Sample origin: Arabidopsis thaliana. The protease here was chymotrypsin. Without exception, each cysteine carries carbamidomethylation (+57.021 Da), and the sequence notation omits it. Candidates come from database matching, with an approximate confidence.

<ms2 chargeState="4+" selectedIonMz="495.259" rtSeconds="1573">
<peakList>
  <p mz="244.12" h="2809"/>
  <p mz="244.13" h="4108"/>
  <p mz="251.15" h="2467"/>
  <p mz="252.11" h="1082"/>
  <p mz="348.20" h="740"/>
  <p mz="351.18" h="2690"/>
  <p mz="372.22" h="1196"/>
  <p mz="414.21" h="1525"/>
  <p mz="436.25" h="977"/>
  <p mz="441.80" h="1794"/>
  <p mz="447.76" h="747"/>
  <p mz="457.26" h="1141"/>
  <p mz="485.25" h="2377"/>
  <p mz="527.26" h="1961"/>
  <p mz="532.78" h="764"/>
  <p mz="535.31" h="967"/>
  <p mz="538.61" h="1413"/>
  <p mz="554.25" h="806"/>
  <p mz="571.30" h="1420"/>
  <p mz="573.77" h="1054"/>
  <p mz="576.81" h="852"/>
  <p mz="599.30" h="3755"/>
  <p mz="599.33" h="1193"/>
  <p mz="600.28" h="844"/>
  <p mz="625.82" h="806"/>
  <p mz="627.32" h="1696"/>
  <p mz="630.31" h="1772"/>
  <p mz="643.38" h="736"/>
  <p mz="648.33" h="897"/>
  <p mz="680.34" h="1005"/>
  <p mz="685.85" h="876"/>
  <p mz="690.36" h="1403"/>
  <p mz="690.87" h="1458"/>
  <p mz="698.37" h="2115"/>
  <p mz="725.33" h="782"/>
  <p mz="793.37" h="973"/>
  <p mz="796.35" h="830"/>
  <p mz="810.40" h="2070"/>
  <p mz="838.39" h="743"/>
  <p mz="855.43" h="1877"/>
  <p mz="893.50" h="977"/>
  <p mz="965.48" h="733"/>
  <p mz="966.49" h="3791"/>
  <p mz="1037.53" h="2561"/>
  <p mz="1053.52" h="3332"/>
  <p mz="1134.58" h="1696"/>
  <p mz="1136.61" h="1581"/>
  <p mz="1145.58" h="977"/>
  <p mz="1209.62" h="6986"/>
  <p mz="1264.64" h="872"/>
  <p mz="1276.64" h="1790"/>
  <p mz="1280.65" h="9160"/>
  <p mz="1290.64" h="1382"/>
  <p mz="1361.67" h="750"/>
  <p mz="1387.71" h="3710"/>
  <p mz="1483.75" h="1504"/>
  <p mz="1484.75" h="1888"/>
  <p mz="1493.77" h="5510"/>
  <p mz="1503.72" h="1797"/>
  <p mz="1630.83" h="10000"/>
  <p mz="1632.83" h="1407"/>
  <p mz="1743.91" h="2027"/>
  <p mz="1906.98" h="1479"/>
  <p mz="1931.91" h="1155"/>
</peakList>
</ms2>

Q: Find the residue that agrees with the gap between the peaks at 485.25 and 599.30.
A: Delta = 114.05; match: asparagine (N) (residue mass 114.04).

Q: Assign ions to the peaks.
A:
* 244.13 = y2
* 372.22 = y3
* 893.50 = y7
* 1053.52 = y8
* 527.26 = y8 2+
* 576.81 = y9 2+
* 1209.62 = y10
* 1280.65 = y11
* 690.36 = y12 2+
* 1493.77 = y13
* 1630.83 = y14
* 1743.91 = y15
* 1906.98 = y16
* 348.20 = b3
* 485.25 = b4
* 599.30 = b5
* 698.37 = b6
* 1134.58 = y9-H2O
* 680.34 = b6-H2O
* 1361.67 = b12-NH3
* 457.26 = a4
* 571.30 = a5
* 252.11 = internal HN
* 414.21 = internal YIH
* 690.87 = y12 2+ isotope

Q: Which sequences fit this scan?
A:
- AYIHNVAGVCHRDLKPQ, 99%

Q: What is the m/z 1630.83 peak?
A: The peak at m/z 1630.83 belongs to y14, i.e. the last 14 residues (HNVAGVCHRDLKPQ), charge 1+.